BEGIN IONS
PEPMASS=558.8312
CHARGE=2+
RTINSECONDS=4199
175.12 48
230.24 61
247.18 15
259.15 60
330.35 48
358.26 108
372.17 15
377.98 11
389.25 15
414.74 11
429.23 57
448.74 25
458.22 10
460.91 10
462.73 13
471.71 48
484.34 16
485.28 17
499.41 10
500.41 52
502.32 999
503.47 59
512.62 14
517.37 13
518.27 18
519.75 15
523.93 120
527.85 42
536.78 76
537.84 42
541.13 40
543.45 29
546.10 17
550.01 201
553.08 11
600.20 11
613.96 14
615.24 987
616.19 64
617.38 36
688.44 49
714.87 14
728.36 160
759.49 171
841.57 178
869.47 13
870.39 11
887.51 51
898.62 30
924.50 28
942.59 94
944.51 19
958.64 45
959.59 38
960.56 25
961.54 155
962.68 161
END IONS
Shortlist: {"(tmt)-QAADLLTR": "99%"}
PTMs: a TMT 6/10/11-plex tag on the N-terminus | Formula: C45[13C]4H86N13[15N]O15 | Monoisotopic mass: 1115.6502 Da | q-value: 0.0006 | Measured neutral mass: 1115.648 Da | Stretches of unproven order: none
Explained peaks:
* 175.12 = y1
* 389.25 = y3
* 502.32 = y4
* 688.44 = y6
* 759.49 = y7
* 358.26 = b1
* 429.23 = b2
* 500.41 = b3
* 615.24 = b4
* 728.36 = b5
* 841.57 = b6
* 942.59 = b7
* 259.15 = y2-NH3
* 924.50 = b7-H2O
* 330.35 = a1
* 550.01 = prec-H2O(2+)
* 503.47 = y4+i
* 616.19 = b4+i

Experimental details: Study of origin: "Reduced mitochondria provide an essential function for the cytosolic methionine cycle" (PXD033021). The sample analysed here came from Paratrimastix pyriformis. Sample conditions: material: cells; tmt channels: differential centrifugation subcellular fractions (LOPIT). The protease used was trypsin. Instrument: Orbitrap Fusion (fragmentation by CID). The fragment scans are low resolution (about ±0.5 m/z).